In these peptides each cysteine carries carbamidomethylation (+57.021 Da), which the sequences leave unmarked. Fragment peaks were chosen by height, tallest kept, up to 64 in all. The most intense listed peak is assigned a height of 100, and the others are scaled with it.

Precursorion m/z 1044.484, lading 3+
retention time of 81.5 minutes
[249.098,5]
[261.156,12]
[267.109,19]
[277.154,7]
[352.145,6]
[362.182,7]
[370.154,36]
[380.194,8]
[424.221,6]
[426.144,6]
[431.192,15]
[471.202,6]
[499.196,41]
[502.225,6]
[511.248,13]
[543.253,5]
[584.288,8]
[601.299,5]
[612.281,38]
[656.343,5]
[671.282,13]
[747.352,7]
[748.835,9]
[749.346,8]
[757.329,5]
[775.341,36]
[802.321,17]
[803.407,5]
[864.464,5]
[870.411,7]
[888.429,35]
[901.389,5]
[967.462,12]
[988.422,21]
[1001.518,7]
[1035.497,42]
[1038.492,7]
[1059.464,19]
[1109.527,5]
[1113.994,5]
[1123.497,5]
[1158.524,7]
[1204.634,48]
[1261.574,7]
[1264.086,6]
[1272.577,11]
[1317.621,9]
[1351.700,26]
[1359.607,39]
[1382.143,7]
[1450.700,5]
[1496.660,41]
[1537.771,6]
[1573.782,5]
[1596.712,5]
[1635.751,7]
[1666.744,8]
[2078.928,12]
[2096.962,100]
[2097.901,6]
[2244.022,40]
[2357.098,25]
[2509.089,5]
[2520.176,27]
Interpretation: TMHELYLFPFADAVHSNVASVMCSYNK
Estimated confidence: 99%
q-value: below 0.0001 | Protein match: Beta-glucosidase cel3A (SMACR_05638, A0A8S8ZIP8) | Residues: 205-231 | Protein's organism: Sordaria macrospora | Stretches of unproven order: T1-H3, P9-V14, N26-K27
Labelled peaks: y2 = 261.156, y3 = 424.221, y4 = 511.248, y5 = 671.282, y6 = 802.321, y7 = 901.389, y8 = 988.422, y9 = 1059.464, y10 = 1158.524, y11 = 1272.577, y12 = 1359.607, y13 = 1496.660, y13++ = 748.835, y19 = 2096.962, y20 = 2244.022, y21 = 2357.098, y22 = 2520.176, b3 = 370.154, b4 = 499.196, b5 = 612.281, b6 = 775.341, b7 = 888.429, b8 = 1035.497, y19-H2O = 2078.928, y20-NH3++ = 1113.994, b3-H2O = 352.145, b6-H2O = 757.329, b7-H2O = 870.411, a4 = 471.202, a5 = 584.288, a6 = 747.352, precursor-H2O+++ = 1038.492, int(HE-H2O) = 249.098, int(HE) = 267.109, int(LY) = 277.154, int(HEL-H2O) = 362.182, int(HEL) = 380.194, int(PFAD) = 431.192, int(HELY) = 543.253, int(PFADAV) = 601.299

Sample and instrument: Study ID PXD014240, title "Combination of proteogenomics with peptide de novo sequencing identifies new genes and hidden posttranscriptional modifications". organism=Sordaria macrospora. Proteins were proteolysed with trypsin.